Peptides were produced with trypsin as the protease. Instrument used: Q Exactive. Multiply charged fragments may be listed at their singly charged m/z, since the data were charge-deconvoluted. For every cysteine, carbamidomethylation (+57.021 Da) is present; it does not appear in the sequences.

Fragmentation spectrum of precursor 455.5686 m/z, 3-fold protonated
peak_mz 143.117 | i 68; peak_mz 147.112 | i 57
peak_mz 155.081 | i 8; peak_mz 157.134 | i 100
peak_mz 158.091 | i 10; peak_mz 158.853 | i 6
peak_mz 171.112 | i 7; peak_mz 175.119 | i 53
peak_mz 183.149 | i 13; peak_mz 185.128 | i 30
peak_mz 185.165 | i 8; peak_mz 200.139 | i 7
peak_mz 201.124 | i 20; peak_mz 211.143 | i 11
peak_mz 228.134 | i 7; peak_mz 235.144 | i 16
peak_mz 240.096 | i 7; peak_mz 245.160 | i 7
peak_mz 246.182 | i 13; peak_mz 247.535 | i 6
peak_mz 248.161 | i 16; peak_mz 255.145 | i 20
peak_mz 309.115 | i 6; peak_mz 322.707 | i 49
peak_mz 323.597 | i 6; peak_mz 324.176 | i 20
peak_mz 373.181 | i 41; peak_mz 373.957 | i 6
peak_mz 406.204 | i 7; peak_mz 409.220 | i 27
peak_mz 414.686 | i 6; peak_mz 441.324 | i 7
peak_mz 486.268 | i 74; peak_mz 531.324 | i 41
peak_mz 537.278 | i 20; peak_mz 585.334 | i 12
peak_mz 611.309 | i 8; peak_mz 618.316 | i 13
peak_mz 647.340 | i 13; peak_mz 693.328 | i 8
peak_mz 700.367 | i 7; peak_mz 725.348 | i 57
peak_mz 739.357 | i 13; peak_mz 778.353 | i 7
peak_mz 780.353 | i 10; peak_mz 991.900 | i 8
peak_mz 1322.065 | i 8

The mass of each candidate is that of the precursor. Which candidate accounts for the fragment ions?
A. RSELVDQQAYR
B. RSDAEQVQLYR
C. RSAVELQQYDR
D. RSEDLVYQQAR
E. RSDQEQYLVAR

A; RSELVDQQAYR.

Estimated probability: 99%
Annotated peaks: 158.091 -> y1-NH3; 175.119 -> y1; 373.181 -> b3; 406.204 -> b7-NH3++; 409.220 -> y3; 486.268 -> b4; 537.278 -> y4; 585.334 -> b5; 700.367 -> b6; 780.353 -> y6